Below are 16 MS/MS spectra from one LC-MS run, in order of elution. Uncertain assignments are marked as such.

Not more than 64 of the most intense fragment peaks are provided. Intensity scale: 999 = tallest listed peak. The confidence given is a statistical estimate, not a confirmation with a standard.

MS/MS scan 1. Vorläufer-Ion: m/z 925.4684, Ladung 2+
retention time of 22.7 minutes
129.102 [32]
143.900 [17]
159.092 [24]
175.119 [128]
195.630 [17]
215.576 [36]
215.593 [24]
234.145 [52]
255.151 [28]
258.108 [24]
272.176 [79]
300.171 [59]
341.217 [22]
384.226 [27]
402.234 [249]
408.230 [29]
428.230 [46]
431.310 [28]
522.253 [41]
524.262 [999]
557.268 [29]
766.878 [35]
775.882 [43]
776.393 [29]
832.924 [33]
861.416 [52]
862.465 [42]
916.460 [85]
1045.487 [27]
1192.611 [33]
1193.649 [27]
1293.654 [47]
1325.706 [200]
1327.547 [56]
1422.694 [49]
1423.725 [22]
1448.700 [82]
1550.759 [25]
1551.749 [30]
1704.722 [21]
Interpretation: WLQETSKDSSGTKPASK, 90%
Mods: none | Calculated monoisotopic mass: 1848.9218 Da | Precursor mass error: +0.3 ppm | Cleavages seen: 7 of 16 | Species: Mus musculus
Peaks accounted for: y1-H2O = 129.102; immonium W = 159.092; y2 = 234.145; a2 = 272.176; b2 = 300.171; y4-H2O = 384.226; y4 = 402.234; b3 = 428.230; b4 = 557.268; y15-H2O 2+ = 766.878; y15 2+ = 775.882; y9 = 862.465; p-H2O 2+ = 916.460; y12 = 1192.611; y13 = 1293.654; y14 = 1422.694; b13 = 1448.700; y15 = 1550.759

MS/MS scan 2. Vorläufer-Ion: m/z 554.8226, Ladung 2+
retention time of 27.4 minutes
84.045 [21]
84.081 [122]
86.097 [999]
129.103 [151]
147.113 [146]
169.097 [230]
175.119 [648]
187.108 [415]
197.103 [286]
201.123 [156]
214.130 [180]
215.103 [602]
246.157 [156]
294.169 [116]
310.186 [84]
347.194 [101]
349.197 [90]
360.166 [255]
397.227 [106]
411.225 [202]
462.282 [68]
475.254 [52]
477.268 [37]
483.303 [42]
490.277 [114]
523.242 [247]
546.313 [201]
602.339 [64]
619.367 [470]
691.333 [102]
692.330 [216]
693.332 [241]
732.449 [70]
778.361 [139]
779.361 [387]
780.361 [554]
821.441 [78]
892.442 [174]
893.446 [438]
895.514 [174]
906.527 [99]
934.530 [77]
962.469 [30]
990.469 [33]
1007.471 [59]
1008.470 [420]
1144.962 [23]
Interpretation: GRYIPPHLR, 99%
Mods: none | Calculated monoisotopic mass: 1107.6301 Da | Precursor mass error: +0.5 ppm | Cleavages seen: 6 of 8
Peaks accounted for: immonium L/I = 86.097; y1 = 175.119; b2-NH3 = 197.103; b2 = 214.130; b5 2+ = 294.169; y5 2+ = 310.186; a3 = 349.197; b3-NH3 = 360.166; b7 2+ = 411.225; a4 = 462.282; b4 = 490.277; p-NH3 2+ = 546.313; y5-NH3 = 602.339; y5 = 619.367; y6 = 732.449; b7 = 821.441; y7 = 895.514; a8 = 906.527; b8 = 934.530

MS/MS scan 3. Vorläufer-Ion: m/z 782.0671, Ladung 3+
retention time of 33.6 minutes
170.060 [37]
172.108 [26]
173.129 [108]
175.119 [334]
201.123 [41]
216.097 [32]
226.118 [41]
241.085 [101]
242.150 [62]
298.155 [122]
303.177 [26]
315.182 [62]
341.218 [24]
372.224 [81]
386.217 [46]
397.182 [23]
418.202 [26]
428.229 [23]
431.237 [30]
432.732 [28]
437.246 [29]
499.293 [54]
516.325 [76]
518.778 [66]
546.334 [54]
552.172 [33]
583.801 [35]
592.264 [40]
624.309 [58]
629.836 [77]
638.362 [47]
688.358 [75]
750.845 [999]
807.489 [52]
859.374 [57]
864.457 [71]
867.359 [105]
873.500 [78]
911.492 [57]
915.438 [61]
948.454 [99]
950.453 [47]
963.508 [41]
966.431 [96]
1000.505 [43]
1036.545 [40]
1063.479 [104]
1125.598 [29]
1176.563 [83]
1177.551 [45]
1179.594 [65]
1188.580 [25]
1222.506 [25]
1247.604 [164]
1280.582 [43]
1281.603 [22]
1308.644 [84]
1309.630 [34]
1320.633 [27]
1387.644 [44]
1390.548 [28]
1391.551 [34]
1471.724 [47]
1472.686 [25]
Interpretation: SPSRPLPEVTDEYKNDVKNR, 90%
Mods: none | Calculated monoisotopic mass: 2343.1819 Da | Precursor mass error: -1.0 ppm | Cleavages seen: 9 of 19 | Species: Mus musculus
Peaks accounted for: y1 = 175.119; b4 = 428.229; b8 2+ = 432.732; y7 2+ = 437.246; y4-NH3 = 499.293; y4 = 516.325; y8 2+ = 518.778; b6 = 638.362; b8 = 864.457; y7 = 873.500; b9 = 963.508; y8 = 1036.545; b11 = 1179.594; b12 = 1308.644; b13 = 1471.724

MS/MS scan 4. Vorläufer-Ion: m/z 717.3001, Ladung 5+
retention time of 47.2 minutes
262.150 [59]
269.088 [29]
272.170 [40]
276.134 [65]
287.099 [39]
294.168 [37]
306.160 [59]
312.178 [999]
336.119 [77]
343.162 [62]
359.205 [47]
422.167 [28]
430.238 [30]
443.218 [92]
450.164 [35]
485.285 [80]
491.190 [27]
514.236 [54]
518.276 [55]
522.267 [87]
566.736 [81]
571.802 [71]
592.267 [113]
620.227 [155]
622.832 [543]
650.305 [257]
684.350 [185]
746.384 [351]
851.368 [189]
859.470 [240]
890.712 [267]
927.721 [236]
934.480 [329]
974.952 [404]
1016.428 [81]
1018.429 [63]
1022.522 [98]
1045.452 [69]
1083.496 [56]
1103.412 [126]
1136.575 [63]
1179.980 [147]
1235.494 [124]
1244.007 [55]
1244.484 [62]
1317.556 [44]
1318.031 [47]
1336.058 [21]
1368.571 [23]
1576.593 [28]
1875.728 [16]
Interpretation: DLNYCFSGM[Oxidation]SDHRYGDGGSTFQSTTGHCVHMR, 60%; else anything else, 40%
Peaks accounted for: y2 = 306.160; b3 = 343.162; y3 = 443.218

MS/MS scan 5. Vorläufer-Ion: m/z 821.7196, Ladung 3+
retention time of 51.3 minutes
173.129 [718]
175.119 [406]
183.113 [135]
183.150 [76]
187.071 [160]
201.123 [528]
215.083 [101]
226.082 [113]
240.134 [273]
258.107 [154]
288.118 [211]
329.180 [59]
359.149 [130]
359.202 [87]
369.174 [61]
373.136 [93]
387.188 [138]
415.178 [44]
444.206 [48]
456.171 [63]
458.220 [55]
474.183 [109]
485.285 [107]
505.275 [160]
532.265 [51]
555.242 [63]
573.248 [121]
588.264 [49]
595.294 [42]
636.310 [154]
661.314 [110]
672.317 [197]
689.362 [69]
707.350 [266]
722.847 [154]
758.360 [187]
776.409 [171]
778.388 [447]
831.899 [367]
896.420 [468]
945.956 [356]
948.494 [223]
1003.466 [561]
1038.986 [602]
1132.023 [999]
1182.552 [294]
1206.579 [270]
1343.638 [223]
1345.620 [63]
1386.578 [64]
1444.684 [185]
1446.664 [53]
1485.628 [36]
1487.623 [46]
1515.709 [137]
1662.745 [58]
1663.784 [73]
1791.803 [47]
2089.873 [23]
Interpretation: VTGEADVEFATHEEAVAAMSKDR, 99%
Mods: none | Calculated monoisotopic mass: 2462.1384 Da | Precursor mass error: -0.6 ppm | Cleavages seen: 17 of 22 | Species: Mus musculus
Peaks accounted for: a2 = 173.129; y1 = 175.119; b2-H2O = 183.113; GE internal = 187.071; b2 = 201.123; b3-H2O = 240.134; GEA internal = 258.107; TGE internal = 288.118; b4-H2O = 369.174; GEAD internal = 373.136; b4 = 387.188; b5 = 458.220; y4 = 505.275; b6-H2O = 555.242; b6 = 573.248; y5 = 636.310; b7 = 672.317; y6 = 707.350; y13 2+ = 722.847; y14 2+ = 758.360; y7 = 778.388; y15 2+ = 831.899; y16 2+ = 896.420; y17 2+ = 945.956; y9 = 948.494; y18 2+ = 1003.466; y19 2+ = 1038.986; y21 2+ = 1132.023; y22 2+ = 1182.552; y11 = 1206.579; y12 = 1343.638; y13 = 1444.684; y14 = 1515.709

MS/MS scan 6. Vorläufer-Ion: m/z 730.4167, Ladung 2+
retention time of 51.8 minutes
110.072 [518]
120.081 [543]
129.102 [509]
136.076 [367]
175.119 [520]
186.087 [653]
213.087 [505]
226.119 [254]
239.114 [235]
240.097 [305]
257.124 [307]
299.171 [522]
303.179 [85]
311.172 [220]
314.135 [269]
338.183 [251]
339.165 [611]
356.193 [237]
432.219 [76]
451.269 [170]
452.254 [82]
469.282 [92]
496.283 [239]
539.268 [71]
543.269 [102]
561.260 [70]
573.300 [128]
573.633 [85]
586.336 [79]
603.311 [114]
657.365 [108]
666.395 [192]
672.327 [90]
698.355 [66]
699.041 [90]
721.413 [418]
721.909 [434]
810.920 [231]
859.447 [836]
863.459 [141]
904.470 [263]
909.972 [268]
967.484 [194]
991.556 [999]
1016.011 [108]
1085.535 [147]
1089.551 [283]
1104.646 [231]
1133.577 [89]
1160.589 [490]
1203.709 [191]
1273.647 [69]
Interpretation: QQVLPLDSIYRK, 90%
Mods: none | Calculated monoisotopic mass: 1458.8195 Da | Precursor mass error: -0.4 ppm | Cleavages seen: 5 of 11 | Species: Mus musculus
Peaks accounted for: y1-H2O = 129.102; immonium Y = 136.076; b2-H2O = 239.114; b2-NH3 = 240.097; b2 = 257.124; b3-H2O = 338.183; b3-NH3 = 339.165; b3 = 356.193; b4-H2O = 451.269; b4-NH3 = 452.254; b4 = 469.282; y8 2+ = 496.283; b11 2+ = 657.365; y5 = 666.395; p-H2O 2+ = 721.413; p-NH3 2+ = 721.909; b8-H2O = 863.459; y8 = 991.556; y9 = 1104.646; y10 = 1203.709
Likely also present: NAIANASTLAEVER, 2+, precursor 729.88. Ions: y1 = 175.119; b2 = 186.087; b3 = 299.171; y5 = 603.311; y8 = 904.470; y10 = 1089.551; y11 = 1160.589

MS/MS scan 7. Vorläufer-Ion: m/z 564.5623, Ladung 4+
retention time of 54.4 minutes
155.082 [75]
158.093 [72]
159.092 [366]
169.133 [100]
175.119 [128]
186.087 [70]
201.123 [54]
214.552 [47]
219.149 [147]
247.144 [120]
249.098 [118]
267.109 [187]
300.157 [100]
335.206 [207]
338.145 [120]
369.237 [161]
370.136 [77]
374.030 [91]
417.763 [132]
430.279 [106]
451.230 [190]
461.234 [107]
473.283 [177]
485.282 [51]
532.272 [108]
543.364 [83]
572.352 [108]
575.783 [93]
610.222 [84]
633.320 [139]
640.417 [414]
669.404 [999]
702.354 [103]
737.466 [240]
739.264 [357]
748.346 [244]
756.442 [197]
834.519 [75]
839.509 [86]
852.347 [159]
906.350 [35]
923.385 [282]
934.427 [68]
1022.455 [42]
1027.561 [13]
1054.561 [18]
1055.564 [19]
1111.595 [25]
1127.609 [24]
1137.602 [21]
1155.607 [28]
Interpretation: EHGAAASERLQLGTPPPLLAAR, 90%
Mods: none | Calculated monoisotopic mass: 2254.2182 Da | Precursor mass error: +0.8 ppm | Cleavages seen: 8 of 21 | Species: Mus musculus
Peaks accounted for: y1-NH3 = 158.093; y1 = 175.119; b2-H2O = 249.098; b2 = 267.109; y7 2+ = 369.237; y8 2+ = 417.763; y4 = 430.279; y5 = 543.364; b11 2+ = 575.783; y6 = 640.417; b14-H2O 2+ = 702.354; y7 = 737.466; y8 = 834.519

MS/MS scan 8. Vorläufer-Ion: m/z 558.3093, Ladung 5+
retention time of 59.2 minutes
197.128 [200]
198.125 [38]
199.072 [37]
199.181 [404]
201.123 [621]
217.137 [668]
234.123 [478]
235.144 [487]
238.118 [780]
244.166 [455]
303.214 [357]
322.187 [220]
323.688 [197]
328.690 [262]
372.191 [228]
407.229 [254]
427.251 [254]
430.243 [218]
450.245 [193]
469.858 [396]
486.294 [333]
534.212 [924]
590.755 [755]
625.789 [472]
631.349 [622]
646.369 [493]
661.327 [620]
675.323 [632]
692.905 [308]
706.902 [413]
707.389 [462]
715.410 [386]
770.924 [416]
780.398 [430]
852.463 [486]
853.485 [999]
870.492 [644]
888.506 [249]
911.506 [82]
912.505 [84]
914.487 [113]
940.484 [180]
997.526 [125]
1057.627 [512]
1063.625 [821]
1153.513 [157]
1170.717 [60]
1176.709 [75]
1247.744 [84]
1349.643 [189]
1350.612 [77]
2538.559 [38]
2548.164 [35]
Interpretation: VNKDNLTDLYVQHAIPLPQRDLPK, 90%
Mods: none | Calculated monoisotopic mass: 2786.5079 Da | Precursor mass error: +0.8 ppm | Cleavages seen: 6 of 23 | Species: Mus musculus
Peaks accounted for: y2 = 244.166; y7 2+ = 427.251; y12 2+ = 692.905; y7 = 853.485; y9 = 1063.625; y10 = 1176.709; y11 = 1247.744

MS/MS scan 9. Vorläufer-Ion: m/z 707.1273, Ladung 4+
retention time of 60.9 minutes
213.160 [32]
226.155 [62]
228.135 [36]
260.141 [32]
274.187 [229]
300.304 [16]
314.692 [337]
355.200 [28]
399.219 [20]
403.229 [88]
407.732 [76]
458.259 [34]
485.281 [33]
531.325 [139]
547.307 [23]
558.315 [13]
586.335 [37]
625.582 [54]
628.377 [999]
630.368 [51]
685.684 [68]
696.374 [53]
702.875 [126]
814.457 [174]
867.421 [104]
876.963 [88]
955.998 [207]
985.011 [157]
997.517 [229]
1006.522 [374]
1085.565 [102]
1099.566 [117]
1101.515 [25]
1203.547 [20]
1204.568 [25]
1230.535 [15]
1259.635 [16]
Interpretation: IVDQIRPDRQTLMWSATWPKEVR, 90%
Mods: none | Calculated monoisotopic mass: 2824.4807 Da | Precursor mass error: -0.2 ppm | Cleavages seen: 9 of 22
Peaks accounted for: b2 = 213.160; PK internal = 226.155; y2 = 274.187; y5 2+ = 314.692; PKE internal = 355.200; y6-NH3 2+ = 399.219; y3 = 403.229; y6 2+ = 407.732; y7 2+ = 458.259; y4 = 531.325; b9 2+ = 547.307; y5 = 628.377; p-NH3 4+ = 702.875; y6 = 814.457; b14 2+ = 876.963; b16 2+ = 955.998; b17-H2O 2+ = 997.517; b17 2+ = 1006.522; b18 2+ = 1099.566

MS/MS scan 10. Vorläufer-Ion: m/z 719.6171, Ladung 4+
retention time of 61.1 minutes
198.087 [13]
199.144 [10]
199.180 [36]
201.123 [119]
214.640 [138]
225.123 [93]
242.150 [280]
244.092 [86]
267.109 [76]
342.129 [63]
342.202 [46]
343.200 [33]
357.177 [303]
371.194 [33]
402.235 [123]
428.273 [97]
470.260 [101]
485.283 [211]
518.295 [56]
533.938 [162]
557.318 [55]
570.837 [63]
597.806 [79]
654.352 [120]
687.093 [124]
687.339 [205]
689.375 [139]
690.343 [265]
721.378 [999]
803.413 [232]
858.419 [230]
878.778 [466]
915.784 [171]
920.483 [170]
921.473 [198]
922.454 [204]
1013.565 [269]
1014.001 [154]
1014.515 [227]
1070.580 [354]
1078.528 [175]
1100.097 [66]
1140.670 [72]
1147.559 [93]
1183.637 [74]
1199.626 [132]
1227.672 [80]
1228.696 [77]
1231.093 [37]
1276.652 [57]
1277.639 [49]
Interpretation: LQDLLHEALQDYELSQRHEEPRR, 99%
Mods: none | Calculated monoisotopic mass: 2874.4373 Da | Precursor mass error: +0.7 ppm | Cleavages seen: 11 of 22 | Species: Mus musculus
Peaks accounted for: y3 2+ = 214.640; b2-NH3 = 225.123; b2 = 242.150; DLL internal = 342.202; b3 = 357.177; y3 = 428.273; b4 = 470.260; LSQR internal = 485.283; y12 3+ = 533.938; y4 = 557.318; y9 2+ = 597.806; y10 2+ = 654.352; y21 3+ = 878.778; b8 = 920.483; y16 2+ = 1014.001; y17 2+ = 1078.528; b11 = 1276.652

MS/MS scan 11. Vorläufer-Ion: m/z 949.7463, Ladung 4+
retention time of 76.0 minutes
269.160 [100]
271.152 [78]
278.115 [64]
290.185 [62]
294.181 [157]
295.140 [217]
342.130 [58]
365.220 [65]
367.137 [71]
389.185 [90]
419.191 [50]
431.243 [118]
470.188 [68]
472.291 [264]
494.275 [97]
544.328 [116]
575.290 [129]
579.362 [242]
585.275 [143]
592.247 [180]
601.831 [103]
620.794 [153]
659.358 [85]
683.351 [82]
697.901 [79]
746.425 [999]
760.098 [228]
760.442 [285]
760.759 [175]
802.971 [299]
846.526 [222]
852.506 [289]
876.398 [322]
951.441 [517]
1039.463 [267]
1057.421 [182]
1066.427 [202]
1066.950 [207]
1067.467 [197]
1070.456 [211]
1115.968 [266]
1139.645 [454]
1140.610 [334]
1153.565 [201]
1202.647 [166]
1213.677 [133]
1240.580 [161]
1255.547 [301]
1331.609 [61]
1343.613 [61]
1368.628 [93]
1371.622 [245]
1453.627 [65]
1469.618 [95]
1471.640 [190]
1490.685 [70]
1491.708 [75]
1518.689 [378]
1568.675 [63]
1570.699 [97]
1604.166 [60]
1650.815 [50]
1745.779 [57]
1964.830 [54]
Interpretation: NRPLSDEELDAMFPEGYKVLPPPAGYVPIRTPAR, 90%
Mods: none | Calculated monoisotopic mass: 3794.9454 Da | Precursor mass error: +2.8 ppm | Cleavages seen: 10 of 33 | Species: Mus musculus
Peaks accounted for: b2 = 271.152; PAGY internal = 389.185; b10 2+ = 585.275; b11 2+ = 620.794; b6 = 683.351; y13 2+ = 697.901; y14 2+ = 746.425; y21 3+ = 760.098; y15 2+ = 802.971; y16 2+ = 852.506; y21 2+ = 1139.645; b11 = 1240.580; b12 = 1371.622; b13 = 1518.689

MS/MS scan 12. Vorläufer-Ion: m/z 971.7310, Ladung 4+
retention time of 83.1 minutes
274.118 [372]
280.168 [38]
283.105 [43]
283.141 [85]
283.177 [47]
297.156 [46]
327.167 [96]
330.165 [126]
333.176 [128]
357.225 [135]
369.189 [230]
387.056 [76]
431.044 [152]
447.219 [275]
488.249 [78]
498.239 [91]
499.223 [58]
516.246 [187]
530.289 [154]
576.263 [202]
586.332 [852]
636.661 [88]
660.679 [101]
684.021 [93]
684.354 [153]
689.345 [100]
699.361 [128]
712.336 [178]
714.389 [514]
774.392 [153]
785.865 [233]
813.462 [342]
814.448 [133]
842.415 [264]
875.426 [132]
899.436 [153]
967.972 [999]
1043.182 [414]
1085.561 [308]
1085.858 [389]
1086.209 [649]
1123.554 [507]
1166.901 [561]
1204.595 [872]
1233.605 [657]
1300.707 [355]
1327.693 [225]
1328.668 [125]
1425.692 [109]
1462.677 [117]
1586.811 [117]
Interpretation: WSLELEDQERHFLQQATQVNAWDRTLIENGEK, 90%
Mods: none | Calculated monoisotopic mass: 3882.8925 Da | Precursor mass error: +0.6 ppm | Cleavages seen: 11 of 31 | Species: Mus musculus
Peaks accounted for: b2 = 274.118; SLE internal = 330.165; y3 = 333.176; b3-H2O = 369.189; y4 = 447.219; a4 = 488.249; b4-H2O = 498.239; b4 = 516.246; y9 2+ = 530.289; y5 = 576.263; y6 = 689.345; b11 2+ = 712.336; b12 2+ = 785.865; b13 2+ = 842.415; y27 3+ = 1085.858; y28 3+ = 1123.554

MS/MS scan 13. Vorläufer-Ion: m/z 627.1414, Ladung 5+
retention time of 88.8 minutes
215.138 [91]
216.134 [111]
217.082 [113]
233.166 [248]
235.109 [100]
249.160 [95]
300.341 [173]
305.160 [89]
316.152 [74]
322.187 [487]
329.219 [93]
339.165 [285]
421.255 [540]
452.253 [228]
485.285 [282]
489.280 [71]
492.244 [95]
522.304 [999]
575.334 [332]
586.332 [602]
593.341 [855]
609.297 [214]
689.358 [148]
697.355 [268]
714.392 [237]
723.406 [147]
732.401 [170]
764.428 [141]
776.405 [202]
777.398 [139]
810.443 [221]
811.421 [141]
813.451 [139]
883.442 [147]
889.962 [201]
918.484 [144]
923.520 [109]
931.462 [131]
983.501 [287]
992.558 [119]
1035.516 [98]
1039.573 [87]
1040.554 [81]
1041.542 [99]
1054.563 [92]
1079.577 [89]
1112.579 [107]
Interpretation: DIKPENLLLDERDNLKISDFGLATVFR, 90%
Mods: none | Calculated monoisotopic mass: 3130.6663 Da | Precursor mass error: +1.4 ppm | Cleavages seen: 10 of 26 | Species: Mus musculus
Peaks accounted for: y2-NH3 = 305.160; ISD internal = 316.152; y2 = 322.187; a3 = 329.219; y3 = 421.255; y4 = 522.304; y5-H2O = 575.334; y5 = 593.341; b6 = 697.355; b13 2+ = 776.405; b7 = 810.443; b15 2+ = 889.962; b8 = 923.520; y10 = 1112.579

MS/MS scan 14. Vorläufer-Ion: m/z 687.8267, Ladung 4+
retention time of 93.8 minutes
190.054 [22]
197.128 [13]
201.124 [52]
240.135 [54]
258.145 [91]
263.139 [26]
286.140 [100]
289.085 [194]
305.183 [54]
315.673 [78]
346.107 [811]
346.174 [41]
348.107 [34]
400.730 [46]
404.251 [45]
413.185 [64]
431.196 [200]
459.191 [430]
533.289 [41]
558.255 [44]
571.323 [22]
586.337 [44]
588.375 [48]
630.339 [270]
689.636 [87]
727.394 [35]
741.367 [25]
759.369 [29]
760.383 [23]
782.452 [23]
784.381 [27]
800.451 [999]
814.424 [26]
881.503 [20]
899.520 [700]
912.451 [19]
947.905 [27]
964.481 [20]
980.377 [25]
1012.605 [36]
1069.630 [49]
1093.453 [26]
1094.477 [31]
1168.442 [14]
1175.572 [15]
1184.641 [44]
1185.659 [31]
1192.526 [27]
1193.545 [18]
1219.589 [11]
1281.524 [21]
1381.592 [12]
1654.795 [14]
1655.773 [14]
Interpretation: VTYVVLDEADRMFDMGFEPQVMR, 60%; else anything else, 40%
Peaks accounted for: b2 = 201.124; y5 2+ = 315.673; b3-H2O = 346.174; y4 = 533.289; y5 = 630.339; y6-H2O = 741.367; y6 = 759.369; y10-NH3 = 1192.526; b14 = 1654.795

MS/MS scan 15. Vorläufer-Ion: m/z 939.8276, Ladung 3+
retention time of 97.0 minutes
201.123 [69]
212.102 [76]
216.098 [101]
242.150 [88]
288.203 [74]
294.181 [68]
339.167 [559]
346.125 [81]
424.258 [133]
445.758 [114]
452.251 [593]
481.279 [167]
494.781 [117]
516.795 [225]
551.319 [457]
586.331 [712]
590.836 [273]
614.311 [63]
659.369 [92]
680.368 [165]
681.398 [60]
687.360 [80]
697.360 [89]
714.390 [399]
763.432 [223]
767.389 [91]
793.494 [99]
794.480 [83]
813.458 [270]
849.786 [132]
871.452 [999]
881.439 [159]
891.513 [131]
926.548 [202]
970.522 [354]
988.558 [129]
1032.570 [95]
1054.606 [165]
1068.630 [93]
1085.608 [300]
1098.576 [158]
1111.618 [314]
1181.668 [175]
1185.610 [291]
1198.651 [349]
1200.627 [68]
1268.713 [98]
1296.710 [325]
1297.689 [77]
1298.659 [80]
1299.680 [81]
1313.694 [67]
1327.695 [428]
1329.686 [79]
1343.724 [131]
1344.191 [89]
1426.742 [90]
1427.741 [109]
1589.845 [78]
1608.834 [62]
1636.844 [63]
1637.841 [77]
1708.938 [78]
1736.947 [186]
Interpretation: [Acetyl]-AKPPAVAAAAAAAASEELSQVPDEELLR, 90%
Mods: acetylation on the N-terminus | Calculated monoisotopic mass: 2816.4556 Da | Precursor mass error: +1.9 ppm | Cleavages seen: 11 of 27 | Species: Mus musculus
Peaks accounted for: b2 = 242.150; y2 = 288.203; SEE internal = 346.125; b10 2+ = 445.758; b11 2+ = 481.279; b12 2+ = 516.795; y5 = 659.369; b16-NH3 2+ = 687.360; y7 = 871.452; y8 = 970.522; b13-H2O = 1085.608; y9 = 1098.576; y10 = 1185.610; y27-NH3 2+ = 1344.191; y12 = 1427.741

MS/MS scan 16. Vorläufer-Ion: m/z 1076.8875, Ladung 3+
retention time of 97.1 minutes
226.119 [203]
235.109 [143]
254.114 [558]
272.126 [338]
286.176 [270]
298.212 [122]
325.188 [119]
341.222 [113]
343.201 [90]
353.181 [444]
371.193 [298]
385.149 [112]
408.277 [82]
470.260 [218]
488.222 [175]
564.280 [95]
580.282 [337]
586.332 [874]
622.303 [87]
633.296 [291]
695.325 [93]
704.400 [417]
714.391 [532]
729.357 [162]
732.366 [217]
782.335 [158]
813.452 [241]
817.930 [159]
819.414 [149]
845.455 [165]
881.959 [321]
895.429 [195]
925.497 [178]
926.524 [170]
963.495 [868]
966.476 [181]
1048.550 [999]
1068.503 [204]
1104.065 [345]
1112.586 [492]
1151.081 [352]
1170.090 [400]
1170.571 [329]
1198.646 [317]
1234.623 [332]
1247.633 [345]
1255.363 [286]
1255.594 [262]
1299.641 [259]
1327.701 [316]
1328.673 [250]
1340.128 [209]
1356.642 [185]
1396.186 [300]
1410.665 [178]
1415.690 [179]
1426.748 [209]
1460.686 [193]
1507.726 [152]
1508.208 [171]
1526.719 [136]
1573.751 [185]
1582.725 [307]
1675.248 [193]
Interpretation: TIALNQVEDVRTVLEHYALEDDPLEAFK, 90%
Mods: none | Calculated monoisotopic mass: 3227.6350 Da | Precursor mass error: +1.7 ppm | Cleavages seen: 8 of 27 | Species: Mus musculus
Peaks accounted for: b3 = 286.176; y10-NH3 2+ = 580.282; y6 = 704.400; y7 = 819.414; y15 2+ = 895.429; b9-H2O = 966.476; y11 = 1247.633; y12 = 1410.665; y24 2+ = 1415.690; y26 2+ = 1507.726

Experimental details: Sample from Mus musculus. Sample conditions: material: nuclear extract; extract: GFP-trap immunoprecipitate. Peptides were generated by digestion with trypsin. Run on Q Exactive HF-X, fragmented with HCD.